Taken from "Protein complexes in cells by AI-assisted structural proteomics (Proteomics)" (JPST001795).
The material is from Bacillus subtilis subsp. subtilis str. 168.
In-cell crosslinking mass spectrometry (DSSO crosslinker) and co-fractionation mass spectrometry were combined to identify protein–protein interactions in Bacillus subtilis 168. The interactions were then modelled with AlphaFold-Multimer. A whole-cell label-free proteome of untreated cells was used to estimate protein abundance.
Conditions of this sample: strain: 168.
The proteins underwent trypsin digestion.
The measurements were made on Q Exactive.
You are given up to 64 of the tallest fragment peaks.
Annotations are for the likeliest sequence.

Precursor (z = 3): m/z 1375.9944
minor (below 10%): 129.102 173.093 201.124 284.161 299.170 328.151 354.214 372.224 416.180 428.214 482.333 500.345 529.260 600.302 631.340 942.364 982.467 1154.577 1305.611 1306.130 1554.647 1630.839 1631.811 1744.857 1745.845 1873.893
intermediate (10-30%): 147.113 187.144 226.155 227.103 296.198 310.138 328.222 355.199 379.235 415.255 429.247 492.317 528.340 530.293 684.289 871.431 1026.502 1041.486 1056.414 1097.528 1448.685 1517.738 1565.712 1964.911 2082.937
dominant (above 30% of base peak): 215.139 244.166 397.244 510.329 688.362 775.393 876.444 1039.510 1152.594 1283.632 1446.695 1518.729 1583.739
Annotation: 1039.510 is y10 | 244.166 is y2 | 1283.632 is y12 | 397.244 is b4-H2O | 1446.695 is y13 | 1152.594 is y11 | 876.444 is y9 | 688.362 is y7 | 1518.729 is y14 M+1 | 775.393 is y8 | 510.329 is b5-H2O | 215.139 is b2 | 1583.739 is b14 | 415.255 is b4 | 1517.738 is y14 | 187.144 is a2 | 429.247 is y4 | 528.340 is b5 | 328.222 is b3 | 310.138 is int(PET-H2O) | 530.293 is y5 | 355.199 is y3-NH3 | 227.103 is int(PE) | 226.155 is y2-H2O | 1964.911 is b18-NH3 | 147.113 is y1 | 500.345 is a5 | 631.340 is y6 | 1873.893 is y17 | 1745.845 is y16 M+1 | 354.214 is y3-H2O | 372.224 is y3 | 173.093 is int(TA) | 416.180 is int(TAEN) | 201.124 is int(LS) | 328.151 is int(PET) | 428.214 is int(AENL) | 1744.857 is y16 | 129.102 is y1-H2O | 299.170 is int(NLA)
Possible sequences: {"TILSLPLDENDEENPETAVTAENLAYMIYTSGTTGQPK": "99%"}
Chemical formula: C178H281N43O67S
Precursor error: -0.2 ppm
Backbone bonds with an ion: 21 of 37
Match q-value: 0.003
Species: Bacillus subtilis
Measured neutral mass: 4124.961 Da
Order not fixed by the main ion series: T1-I2, P6-N14, P15-A21, N23-L24